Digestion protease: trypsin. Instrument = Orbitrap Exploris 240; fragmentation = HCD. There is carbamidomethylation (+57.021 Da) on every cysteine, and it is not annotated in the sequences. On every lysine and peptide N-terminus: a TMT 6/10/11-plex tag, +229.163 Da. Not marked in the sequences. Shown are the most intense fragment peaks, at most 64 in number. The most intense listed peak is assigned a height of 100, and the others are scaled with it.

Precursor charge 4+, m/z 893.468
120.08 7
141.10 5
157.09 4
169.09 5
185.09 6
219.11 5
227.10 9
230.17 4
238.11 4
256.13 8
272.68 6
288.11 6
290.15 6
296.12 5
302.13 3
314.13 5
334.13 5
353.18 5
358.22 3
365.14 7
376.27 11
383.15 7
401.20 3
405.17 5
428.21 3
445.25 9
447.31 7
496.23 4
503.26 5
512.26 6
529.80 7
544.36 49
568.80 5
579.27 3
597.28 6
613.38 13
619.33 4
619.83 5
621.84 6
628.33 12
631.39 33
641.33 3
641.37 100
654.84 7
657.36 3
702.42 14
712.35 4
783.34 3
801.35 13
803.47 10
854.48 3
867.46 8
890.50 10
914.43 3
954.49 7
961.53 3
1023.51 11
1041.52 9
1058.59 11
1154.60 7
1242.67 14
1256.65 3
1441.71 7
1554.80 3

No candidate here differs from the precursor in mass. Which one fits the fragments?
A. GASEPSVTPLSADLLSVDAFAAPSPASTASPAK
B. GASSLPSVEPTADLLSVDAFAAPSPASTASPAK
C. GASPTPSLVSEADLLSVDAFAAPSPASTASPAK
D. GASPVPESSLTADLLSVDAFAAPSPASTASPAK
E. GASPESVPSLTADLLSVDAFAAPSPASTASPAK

D, namely GASPVPESSLTADLLSVDAFAAPSPASTASPAK. Matching the b and y ions to the spectrum gives 18 for A, 18 for B, 18 for C, 21 for D and 19 for E.

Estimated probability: 99%
Ions assigned:
120.08: Imm-F
141.10: int(AP-CO)
157.09: int(SP-CO)
169.09: int(AP)
185.09: int(SP)
219.11: int(AF)
227.10: int(PE)
230.17: tag ion
238.11: int(ASP-H2O)
256.13: int(ASP)
272.68: y(3)^2
288.11: int(TAD)
290.15: int(AFA)
296.12: int(PES-H2O)
302.13: int(SVD)
314.13: int(PES)
334.13: int(DAF)
353.18: int(APSP)
358.22: b(2)
376.27: y(1)
401.20: int(LTAD)
405.17: int(DAFA)
428.21: int(PASTA)
445.25: b(3)
447.31: y(2)
529.80: y(9)^2
544.36: y(3)
597.28: int(PVPESS)
613.38: y(4)-H2O
621.84: y(11)^2
631.39: y(4)
641.37: b(5)
657.36: y(12)^2
702.42: y(5)
803.47: y(6)
867.46: b(7)
890.50: y(7)
954.49: b(8)
961.53: y(8)
1023.51: b(9)-H2O
1041.52: b(9)
1058.59: y(9)
1154.60: b(10)
1242.67: y(11)
1256.65: y(24)-H2O^2
1441.71: b(13)
1554.80: b(14)